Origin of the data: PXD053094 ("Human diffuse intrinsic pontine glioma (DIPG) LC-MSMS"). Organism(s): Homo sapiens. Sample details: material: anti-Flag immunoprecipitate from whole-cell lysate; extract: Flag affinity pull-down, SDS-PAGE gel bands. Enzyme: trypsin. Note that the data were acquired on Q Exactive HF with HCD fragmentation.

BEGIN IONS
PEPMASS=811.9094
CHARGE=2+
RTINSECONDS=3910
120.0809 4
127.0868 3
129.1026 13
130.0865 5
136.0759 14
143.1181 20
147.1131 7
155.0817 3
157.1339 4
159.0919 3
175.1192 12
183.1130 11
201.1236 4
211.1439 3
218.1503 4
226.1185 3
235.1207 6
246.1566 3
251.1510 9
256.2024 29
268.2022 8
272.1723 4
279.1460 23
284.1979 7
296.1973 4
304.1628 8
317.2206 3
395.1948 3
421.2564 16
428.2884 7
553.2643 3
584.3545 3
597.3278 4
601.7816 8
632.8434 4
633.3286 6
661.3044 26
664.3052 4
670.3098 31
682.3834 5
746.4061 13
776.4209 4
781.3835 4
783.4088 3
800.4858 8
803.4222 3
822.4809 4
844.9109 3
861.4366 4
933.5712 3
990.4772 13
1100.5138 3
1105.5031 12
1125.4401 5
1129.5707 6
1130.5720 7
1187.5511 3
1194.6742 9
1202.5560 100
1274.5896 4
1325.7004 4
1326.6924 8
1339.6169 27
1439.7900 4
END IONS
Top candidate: (cam)-LIHPDEDISLEER (70%); or none of these (30%)
Ion assignments: 143.1181 -> a_1, 175.1192 -> y_1, 183.1130 -> int. IS-H2O, 201.1236 -> int. IS, 235.1207 -> int. HP, 251.1510 -> int. IH, 256.2024 -> a_2, 284.1979 -> b_2, 304.1628 -> y_2, 421.2564 -> b_3, 601.7816 -> y_10++, 661.3044 -> y_11-H2O++, 670.3098 -> y_11++, 746.4061 -> y_6, 861.4366 -> y_7, 1105.5031 -> y_9, 1202.5560 -> y_10, 1339.6169 -> y_11